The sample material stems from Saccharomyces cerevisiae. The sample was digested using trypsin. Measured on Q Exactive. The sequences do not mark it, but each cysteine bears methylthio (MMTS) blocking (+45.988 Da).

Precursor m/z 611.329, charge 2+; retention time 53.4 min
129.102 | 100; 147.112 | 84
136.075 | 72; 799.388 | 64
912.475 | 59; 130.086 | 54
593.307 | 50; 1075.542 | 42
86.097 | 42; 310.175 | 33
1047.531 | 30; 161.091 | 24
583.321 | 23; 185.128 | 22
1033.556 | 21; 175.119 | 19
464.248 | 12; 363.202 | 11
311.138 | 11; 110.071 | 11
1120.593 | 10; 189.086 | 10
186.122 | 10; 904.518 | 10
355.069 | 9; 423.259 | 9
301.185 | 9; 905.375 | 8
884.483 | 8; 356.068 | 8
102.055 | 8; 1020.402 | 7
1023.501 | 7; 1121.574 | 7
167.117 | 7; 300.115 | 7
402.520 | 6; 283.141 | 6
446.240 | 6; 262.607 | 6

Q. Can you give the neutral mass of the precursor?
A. It comes to 1220.643 Da, via (m/z − 1.00728) × 2.

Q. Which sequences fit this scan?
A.
1) TSEVRPELYK - very strong

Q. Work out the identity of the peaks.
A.
ion	m/z
imm. L/I	86.097
imm. E	102.055
y1-H2O+	129.102
y1-NH3+	130.086
imm. Y	136.075
y1+	147.112
a2+	161.091
b2+	189.086
b3-H2O+	300.115
y2+	310.175
y3+	423.259
b7+	799.388
a8+	884.483
y7+	904.518
b8+	912.475
y8+	1033.556
b9+	1075.542
y9+	1120.593

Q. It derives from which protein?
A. DNA replication licensing factor MCM6 (MCM6, P53091), residues 297 to 306.

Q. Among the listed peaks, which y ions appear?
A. y1, y2, y3, y7, y8 and y9.

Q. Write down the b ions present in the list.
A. b2, b7, b8 and b9.